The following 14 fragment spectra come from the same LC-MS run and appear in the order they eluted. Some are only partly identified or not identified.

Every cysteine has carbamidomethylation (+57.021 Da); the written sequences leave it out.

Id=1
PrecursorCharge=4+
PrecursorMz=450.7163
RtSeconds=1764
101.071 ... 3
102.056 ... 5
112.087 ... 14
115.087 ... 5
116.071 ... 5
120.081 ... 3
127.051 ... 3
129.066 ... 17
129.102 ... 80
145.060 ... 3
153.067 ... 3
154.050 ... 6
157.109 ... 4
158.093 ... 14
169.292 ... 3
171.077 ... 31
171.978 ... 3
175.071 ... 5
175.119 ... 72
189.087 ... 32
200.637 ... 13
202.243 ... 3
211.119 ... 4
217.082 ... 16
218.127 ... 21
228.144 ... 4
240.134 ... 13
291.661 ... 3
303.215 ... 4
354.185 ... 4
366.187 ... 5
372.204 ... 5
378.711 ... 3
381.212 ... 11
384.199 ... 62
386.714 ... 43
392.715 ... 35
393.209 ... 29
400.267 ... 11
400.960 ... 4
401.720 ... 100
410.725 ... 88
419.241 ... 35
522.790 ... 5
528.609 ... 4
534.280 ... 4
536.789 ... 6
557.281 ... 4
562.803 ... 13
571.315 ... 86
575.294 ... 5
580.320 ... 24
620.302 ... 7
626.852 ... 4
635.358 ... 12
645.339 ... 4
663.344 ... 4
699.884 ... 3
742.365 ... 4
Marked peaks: 571.32 (y10-H3PO4²⁺), 175.12 (y1), 189.09 (a2), 217.08 (b2), 158.09 (y1-NH3), 112.09 (immonium R-NH3), 200.64 (y3²⁺), 635.36 (y11-H3PO4²⁺), 400.27 (y3), 620.30 (y10²⁺), 102.06 (immonium E), 522.79 (y9-H3PO4²⁺), 157.11 (y1-H2O), 303.22 (y2), 699.88 (y12-H3PO4²⁺), 101.07 (immonium Q), 120.08 (immonium F)
Top candidate: TDSEKPFRGSQS(ph)PKR, medium, 75%; or TDSEKPFRGS(ph)QSPKR, very low, 20%
The peaks do not settle the modification site.
Protein's organism: Homo sapiens

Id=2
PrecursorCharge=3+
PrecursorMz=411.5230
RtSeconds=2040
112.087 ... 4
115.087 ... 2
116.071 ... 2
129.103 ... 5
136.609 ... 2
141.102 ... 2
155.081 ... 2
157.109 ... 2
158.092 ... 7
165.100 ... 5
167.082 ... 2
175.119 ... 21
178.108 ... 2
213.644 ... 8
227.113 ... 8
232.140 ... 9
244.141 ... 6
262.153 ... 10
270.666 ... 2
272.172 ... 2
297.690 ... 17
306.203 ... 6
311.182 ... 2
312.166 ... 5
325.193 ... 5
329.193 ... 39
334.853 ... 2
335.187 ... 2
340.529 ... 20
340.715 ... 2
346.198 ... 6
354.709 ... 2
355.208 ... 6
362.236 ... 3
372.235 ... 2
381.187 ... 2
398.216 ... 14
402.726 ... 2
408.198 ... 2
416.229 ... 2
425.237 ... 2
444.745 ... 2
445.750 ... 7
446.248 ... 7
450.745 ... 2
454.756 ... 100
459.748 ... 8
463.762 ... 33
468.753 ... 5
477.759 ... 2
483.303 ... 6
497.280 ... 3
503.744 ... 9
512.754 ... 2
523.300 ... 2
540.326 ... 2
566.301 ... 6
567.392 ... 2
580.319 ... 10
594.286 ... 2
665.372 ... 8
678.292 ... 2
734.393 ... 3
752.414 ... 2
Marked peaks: 329.19 (y3), 175.12 (y1), 398.22 (y4-H3PO4), 232.14 (y2), 503.74 (y9-H3PO4²⁺), 158.09 (y1-NH3), 355.21 (b3-NH3), 312.17 (y3-NH3), 165.10 (y3²⁺), 112.09 (immonium R-NH3), 497.28 (y5-H3PO4), 540.33 (b5-H3PO4), 178.11 (b3-NH3²⁺), 311.18 (y3-H2O), 270.67 (b5-H3PO4²⁺), 372.24 (b3), 157.11 (y1-H2O)
Top candidate: KSRVS(ph)VS(ph)PGR, fairly high, 95%
Chemical formula: C44H83N17O20P2
Share of listed intensity explained: 29%
Backbone bonds with an ion: 4 of 9
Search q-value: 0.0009
Protein's organism: Homo sapiens

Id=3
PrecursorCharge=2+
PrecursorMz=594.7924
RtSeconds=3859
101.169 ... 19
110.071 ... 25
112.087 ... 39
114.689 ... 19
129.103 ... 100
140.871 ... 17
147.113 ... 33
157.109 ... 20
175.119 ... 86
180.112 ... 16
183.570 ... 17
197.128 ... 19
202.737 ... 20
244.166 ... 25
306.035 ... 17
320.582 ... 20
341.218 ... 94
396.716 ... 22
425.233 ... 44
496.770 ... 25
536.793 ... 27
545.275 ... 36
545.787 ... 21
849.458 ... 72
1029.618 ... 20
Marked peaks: no ion series assigned
Top candidate: unidentified

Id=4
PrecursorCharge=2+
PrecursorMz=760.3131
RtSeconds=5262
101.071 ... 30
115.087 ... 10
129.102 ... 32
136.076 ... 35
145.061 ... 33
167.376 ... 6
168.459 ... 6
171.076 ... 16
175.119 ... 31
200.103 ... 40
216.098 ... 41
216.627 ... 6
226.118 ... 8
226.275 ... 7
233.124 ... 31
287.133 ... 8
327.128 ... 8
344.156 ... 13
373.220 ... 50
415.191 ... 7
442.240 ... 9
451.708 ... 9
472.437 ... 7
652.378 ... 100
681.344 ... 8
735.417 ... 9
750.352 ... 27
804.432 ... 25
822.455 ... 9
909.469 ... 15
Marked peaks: 652.38 (y6-H3PO4), 373.22 (y3), 216.10 (b3), 200.10 (int. AQ), 145.06 (b2), 175.12 (y1), 101.07 (immonium Q), 750.35 (y6), 344.16 (b4), 442.24 (y4-H3PO4), 327.13 (b4-NH3), 415.19 (b5)
Top candidate: SGAQAS(ph)STPLS(ph)PTR, medium, 80%; or SGAQASS(ph)TPLS(ph)PTR, very low, 10%; or SGAQASST(ph)PLS(ph)PTR, very low, 10%
The peaks do not settle the modification site.
Protein's organism: Homo sapiens

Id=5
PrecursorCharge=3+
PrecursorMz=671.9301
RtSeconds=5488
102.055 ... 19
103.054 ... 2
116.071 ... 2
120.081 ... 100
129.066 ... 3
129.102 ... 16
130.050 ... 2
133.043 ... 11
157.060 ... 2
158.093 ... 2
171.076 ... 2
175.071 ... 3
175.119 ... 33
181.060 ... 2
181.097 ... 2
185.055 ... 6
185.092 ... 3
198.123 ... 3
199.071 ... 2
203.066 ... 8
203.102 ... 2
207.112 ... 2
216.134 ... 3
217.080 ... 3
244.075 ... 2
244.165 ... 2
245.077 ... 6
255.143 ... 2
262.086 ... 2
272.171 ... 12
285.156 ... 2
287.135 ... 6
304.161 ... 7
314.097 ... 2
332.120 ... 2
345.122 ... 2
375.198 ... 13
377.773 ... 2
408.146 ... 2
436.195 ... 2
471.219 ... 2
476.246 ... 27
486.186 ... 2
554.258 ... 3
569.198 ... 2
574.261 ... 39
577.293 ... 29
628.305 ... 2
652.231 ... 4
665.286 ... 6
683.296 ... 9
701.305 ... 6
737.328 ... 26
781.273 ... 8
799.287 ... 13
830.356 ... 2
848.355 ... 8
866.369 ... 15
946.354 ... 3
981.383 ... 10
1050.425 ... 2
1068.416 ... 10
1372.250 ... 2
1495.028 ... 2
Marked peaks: 120.08 (immonium F), 175.12 (y1), 577.29 (y5), 476.25 (y4), 737.33 (y6), 102.06 (immonium E), 866.37 (y7), 375.20 (y3), 799.29 (b7), 133.04 (immonium C(cam)), 1068.42 (y9), 981.38 (y8), 848.36 (y7-H2O), 781.27 (b7-H2O), 203.07 (int. SD), 304.16 (y2), 701.31 (b7-H3PO4), 245.08 (int. DE), 287.14 (y2-NH3), 185.06 (int. SD-H2O), 652.23 (b6-H2O), 217.08 (int. DT), 946.35 (b8), 198.12 (b2-H2O), 216.13 (b2), 185.09 (int. TT-H2O), 175.07 (int. SD-CO), 1050.43 (b10-H3PO4), 158.09 (y1-NH3), 471.22 (b5-H3PO4), 569.20 (b5), 244.08 (int. CT-H2O), 262.09 (int. CT), 285.16 (b3-H3PO4), 199.07 (int. DT-H2O), 203.10 (int. TT)
Top candidate: KSS(ph)ADTEFSDECTTAER, fairly high, 90%; or KS(ph)SADTEFSDECTTAER, very low, 10%
The peaks do not settle the modification site.
Chemical formula: C76H121N22O38PS
Share of listed intensity explained: 75%
Backbone bonds with an ion: 12 of 16
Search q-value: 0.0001
Protein's organism: Homo sapiens

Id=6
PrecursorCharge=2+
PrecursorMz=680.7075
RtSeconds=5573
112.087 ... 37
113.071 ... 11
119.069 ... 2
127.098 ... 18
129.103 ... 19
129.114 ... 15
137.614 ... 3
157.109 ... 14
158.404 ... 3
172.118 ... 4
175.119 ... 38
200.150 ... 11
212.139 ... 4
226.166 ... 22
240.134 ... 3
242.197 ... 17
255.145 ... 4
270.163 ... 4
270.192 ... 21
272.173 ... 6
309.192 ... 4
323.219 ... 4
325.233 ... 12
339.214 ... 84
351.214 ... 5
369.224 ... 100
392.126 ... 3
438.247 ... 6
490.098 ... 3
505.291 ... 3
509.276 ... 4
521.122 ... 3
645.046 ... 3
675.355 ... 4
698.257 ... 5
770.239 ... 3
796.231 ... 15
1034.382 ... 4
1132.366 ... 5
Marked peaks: no ion series assigned
Top candidate: unidentified

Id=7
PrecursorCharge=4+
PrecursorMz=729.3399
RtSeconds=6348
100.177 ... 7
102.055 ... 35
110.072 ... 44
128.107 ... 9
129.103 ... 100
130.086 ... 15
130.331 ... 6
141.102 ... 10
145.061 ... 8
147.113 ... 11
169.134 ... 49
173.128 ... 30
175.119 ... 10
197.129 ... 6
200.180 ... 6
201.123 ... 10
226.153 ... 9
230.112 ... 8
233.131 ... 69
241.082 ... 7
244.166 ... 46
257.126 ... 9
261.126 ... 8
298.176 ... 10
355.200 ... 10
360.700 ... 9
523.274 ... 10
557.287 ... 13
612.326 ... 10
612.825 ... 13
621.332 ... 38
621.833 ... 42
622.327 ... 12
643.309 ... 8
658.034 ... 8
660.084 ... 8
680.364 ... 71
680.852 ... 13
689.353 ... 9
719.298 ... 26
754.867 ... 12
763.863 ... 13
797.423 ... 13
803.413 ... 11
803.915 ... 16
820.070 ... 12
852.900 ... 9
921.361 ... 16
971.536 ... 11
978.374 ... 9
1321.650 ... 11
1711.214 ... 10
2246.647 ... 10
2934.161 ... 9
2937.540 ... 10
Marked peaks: 129.10 (y1-H2O), 244.17 (y2), 102.06 (immonium E), 173.13 (a2), 719.30 (y6), 921.36 (y8), 130.09 (y1-NH3), 763.86 (b13²⁺), 797.42 (b7-H3PO4), 754.87 (b13-H2O²⁺), 147.11 (y1), 201.12 (b2), 298.18 (int. SPL), 355.20 (y3-H2O), 226.15 (y2-H2O), 978.37 (y9)
Top candidate: VTQQEKT(ph)PPPRPSPLEAGSDGCEEPK, low, 45%; or VTQQEKTPPPRPS(ph)PLEAGSDGCEEPK, low, 45%
The peaks do not settle the modification site.
Protein's organism: Homo sapiens

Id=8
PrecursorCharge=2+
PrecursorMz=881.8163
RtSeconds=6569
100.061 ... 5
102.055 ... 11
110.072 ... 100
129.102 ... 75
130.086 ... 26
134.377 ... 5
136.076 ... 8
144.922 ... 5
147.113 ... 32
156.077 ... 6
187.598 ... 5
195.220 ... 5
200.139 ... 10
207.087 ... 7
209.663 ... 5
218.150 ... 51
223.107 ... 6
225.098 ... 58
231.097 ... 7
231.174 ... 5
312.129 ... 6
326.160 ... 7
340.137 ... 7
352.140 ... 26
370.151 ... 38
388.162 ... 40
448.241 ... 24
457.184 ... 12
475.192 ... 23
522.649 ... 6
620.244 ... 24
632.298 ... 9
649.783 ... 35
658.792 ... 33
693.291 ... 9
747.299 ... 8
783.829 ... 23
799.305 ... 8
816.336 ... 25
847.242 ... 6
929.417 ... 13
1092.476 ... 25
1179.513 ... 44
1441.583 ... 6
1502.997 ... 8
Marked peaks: 110.07 (immonium H), 129.10 (y1-H2O), 225.10 (int. SH), 218.15 (y2), 388.16 (b3), 370.15 (b3-H2O), 147.11 (y1), 130.09 (y1-NH3), 620.24 (b5-H2O), 448.24 (y4), 475.19 (b4), 457.18 (b4-H2O), 102.06 (immonium E), 200.14 (y2-H2O), 136.08 (immonium Y), 207.09 (int. SH-H2O), 231.10 (int. TE), 312.13 (int. SHS), 223.11 (a2)
Top candidate: YSHSYLS(ph)DS(ph)DTEAK, medium, 75%

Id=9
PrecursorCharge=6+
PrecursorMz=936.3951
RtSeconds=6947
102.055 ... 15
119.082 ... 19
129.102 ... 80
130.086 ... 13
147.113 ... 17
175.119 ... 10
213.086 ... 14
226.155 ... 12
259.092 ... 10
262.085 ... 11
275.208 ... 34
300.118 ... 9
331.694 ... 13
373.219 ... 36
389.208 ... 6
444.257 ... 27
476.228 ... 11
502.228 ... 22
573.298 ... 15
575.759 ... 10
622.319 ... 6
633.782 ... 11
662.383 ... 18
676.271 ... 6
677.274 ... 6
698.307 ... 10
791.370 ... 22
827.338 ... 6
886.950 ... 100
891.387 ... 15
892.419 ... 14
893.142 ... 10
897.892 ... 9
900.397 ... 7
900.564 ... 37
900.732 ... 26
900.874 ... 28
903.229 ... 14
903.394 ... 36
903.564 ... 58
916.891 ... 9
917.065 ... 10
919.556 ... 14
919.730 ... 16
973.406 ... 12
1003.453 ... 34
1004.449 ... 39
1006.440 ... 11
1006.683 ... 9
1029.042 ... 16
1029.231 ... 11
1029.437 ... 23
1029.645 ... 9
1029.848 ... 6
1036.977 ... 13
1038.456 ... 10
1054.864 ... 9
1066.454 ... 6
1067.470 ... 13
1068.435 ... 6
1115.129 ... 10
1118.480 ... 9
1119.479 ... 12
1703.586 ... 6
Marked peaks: no ion series assigned
Top candidate: no reliable match

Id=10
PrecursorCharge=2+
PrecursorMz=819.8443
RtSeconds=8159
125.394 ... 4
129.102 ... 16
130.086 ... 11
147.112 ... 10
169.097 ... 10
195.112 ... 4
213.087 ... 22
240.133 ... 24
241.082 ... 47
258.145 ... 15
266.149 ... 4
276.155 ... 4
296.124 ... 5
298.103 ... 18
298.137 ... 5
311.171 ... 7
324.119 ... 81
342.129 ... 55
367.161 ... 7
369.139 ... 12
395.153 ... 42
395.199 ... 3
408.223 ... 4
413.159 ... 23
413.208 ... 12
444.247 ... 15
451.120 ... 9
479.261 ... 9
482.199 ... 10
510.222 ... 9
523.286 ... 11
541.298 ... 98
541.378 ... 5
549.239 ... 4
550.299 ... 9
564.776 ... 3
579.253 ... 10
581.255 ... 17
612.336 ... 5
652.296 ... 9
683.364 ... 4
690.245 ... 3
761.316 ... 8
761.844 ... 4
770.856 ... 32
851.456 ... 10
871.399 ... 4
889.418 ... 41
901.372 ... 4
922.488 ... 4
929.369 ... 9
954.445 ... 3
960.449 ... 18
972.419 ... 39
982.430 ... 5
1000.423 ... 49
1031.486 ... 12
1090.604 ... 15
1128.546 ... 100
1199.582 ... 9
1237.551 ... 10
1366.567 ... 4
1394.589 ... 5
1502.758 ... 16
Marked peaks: 541.30 (y5), 1000.42 (b11-H3PO4), 770.86 (p-H3PO4²⁺), 240.13 (int. APA), 129.10 (y1-H2O), 444.25 (y4), 1090.60 (y12), 258.15 (y2-H2O), 523.29 (y5-H2O), 130.09 (y1-NH3), 851.46 (y9), 147.11 (y1), 451.12 (b4-H3PO4), 479.26 (int. PAAPAA), 929.37 (b10-H3PO4), 311.17 (int. APAA), 298.14 (int. PAE), 612.34 (y6), 1394.59 (b15-H3PO4), 276.16 (y2), 408.22 (int. PAAPA), 922.49 (y10), 266.15 (int. APP), 683.36 (y7), 690.25 (b7-H3PO4)
Top candidate: S(ph)ET(ph)APAAPAAAPPAEK, high, 99%
Chemical formula: C64H105N17O29P2
Share of listed intensity explained: 35%
Backbone bonds with an ion: 9 of 15
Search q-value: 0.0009
Protein's organism: Homo sapiens

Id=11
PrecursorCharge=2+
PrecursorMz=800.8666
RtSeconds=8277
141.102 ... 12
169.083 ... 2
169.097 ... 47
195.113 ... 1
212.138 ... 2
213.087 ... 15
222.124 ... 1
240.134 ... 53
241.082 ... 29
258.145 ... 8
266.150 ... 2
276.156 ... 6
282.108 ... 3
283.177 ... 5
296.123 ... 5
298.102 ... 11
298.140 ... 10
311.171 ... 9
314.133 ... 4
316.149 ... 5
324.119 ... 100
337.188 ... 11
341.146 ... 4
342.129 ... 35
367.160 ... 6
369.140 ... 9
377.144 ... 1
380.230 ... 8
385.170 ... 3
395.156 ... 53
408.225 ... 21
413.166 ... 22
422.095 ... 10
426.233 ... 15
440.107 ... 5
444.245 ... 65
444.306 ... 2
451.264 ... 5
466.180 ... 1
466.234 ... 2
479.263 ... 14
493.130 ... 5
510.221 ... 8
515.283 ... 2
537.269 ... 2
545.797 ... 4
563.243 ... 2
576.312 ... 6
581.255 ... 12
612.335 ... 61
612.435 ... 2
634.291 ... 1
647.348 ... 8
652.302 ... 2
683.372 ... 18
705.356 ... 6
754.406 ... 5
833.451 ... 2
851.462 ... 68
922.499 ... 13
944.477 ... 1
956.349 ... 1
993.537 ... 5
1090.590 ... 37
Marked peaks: 851.46 (y9), 444.25 (y4), 612.34 (y6), 240.13 (int. APA), 169.10 (int. AP), 1090.59 (y12), 342.13 (b3-H3PO4), 241.08 (b2-H3PO4), 413.17 (b4-H3PO4), 408.23 (int. PAAPA), 683.37 (y7), 426.23 (y9²⁺), 479.26 (int. PAAPAA), 922.50 (y10), 581.26 (b6-H3PO4), 141.10 (int. AP-CO), 337.19 (int. PAAP), 298.14 (int. PAE), 422.10 (b3-H2O), 311.17 (int. APAA), 258.15 (y2-H2O), 510.22 (b5-H3PO4), 276.16 (y2), 493.13 (b4-H2O), 754.41 (y8), 440.11 (b3), 993.54 (y11), 545.80 (y12²⁺), 515.28 (y5), 266.15 (int. PAP), 833.45 (y9-H2O)
Top candidate: (ac)-S(ph)ETAPAAPAAPAPAEK, fairly high, 90%; or (ac)-SET(ph)APAAPAAPAPAEK, very low, 5%
The peaks do not settle the modification site.
Chemical formula: C66H106N17O27P
Share of listed intensity explained: 69%
Backbone bonds with an ion: 11 of 15
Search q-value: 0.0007
Protein's organism: Homo sapiens

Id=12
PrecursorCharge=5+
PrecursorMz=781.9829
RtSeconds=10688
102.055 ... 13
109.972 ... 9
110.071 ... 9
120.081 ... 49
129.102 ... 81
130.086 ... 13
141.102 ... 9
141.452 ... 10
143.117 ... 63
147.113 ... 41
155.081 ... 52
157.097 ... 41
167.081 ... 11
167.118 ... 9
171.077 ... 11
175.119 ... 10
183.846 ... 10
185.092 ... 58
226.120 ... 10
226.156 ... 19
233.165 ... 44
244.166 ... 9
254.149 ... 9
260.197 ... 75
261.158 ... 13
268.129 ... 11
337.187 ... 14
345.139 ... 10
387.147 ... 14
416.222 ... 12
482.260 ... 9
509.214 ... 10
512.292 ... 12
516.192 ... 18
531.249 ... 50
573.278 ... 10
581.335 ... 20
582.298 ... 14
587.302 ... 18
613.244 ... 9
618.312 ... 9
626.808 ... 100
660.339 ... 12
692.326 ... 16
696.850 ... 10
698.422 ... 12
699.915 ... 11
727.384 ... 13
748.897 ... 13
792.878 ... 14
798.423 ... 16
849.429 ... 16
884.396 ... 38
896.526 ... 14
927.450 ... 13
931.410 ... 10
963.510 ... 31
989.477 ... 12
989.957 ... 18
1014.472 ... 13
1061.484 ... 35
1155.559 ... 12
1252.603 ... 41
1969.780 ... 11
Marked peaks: 626.81 (y11²⁺), 1252.60 (y11), 884.40 (y16²⁺), 516.19 (int. PSSDE), 798.42 (y7), 849.43 (b15²⁺), 792.88 (b14²⁺), 387.15 (int. PSSD), 102.06 (immonium E), 727.38 (y6), 927.45 (y8), 512.29 (y4), 1155.56 (y10), 175.12 (y1), 613.24 (int. PSSDEP), 254.15 (int. PGV), 110.07 (immonium H)
Top candidate: NS(ph)PVTKTPPRDLPTIPGVTSPSSDEPPMEASQSHLR, low, 60%; or NSPVTKT(ph)PPRDLPTIPGVTSPSSDEPPMEASQSHLR, very low, 20%
The peaks do not settle the modification site.
Protein's organism: Homo sapiens

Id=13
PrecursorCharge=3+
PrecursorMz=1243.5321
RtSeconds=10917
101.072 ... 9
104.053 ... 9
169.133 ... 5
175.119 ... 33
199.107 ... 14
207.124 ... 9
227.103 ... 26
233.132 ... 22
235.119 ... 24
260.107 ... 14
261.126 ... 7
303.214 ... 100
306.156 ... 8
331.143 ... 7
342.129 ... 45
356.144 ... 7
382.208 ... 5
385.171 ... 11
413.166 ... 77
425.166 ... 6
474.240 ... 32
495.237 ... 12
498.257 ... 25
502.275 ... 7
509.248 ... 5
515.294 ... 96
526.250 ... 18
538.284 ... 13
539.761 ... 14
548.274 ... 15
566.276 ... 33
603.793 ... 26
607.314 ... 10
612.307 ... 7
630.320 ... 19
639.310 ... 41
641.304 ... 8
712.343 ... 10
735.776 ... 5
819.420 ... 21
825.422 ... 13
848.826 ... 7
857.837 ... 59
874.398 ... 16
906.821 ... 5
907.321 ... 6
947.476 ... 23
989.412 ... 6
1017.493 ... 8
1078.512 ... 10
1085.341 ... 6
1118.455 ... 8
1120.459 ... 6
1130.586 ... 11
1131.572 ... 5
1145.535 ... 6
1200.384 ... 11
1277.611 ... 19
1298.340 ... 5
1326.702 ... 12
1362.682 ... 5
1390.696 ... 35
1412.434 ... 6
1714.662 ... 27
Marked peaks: no ion series assigned
Top candidate: unidentified

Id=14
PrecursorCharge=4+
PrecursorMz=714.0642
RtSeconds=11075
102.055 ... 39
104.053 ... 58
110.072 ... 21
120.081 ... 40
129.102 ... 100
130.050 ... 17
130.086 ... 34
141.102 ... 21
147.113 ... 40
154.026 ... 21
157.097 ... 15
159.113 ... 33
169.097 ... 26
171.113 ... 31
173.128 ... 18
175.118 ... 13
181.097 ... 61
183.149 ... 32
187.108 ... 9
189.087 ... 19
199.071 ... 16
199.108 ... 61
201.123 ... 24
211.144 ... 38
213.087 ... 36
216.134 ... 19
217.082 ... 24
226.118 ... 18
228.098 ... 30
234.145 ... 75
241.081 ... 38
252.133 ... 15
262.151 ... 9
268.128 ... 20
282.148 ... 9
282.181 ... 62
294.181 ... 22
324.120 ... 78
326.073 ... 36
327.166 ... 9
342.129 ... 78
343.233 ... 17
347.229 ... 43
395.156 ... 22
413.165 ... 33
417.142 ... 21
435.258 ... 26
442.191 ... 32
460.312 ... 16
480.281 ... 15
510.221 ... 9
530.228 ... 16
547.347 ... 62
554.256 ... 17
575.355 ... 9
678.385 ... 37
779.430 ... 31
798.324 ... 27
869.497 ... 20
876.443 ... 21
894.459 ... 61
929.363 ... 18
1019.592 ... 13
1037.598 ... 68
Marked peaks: 129.10 (y1-H2O), 234.15 (y2), 547.35 (y5), 894.46 (y8), 104.05 (immonium M), 347.23 (y3), 147.11 (y1), 102.06 (immonium E), 678.39 (y6), 326.07 (b3), 130.09 (y1-NH3), 442.19 (int. PTQD), 779.43 (y7), 228.10 (b3-H3PO4), 798.32 (b8-H3PO4), 876.44 (y8-H2O), 216.13 (y2-H2O), 929.36 (b9-H3PO4), 554.26 (b6-H3PO4), 460.31 (y4), 327.17 (int. PTQ)
Top candidate: SGT(ph)PTQDEMMDKPTSSSVDTMSLLSK, medium, 70%; or S(ph)GTPTQDEMMDKPTSSSVDTMSLLSK, very low, 20%
The peaks do not settle the modification site.
Protein's organism: Homo sapiens

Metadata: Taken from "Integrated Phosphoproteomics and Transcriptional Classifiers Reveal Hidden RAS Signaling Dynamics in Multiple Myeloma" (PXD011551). Taxon: Homo sapiens. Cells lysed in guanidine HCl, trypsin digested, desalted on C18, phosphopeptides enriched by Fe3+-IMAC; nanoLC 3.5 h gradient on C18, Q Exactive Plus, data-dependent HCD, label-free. The protease used was trypsin. MS/MS on Q Exactive Plus, fragmentation by HCD.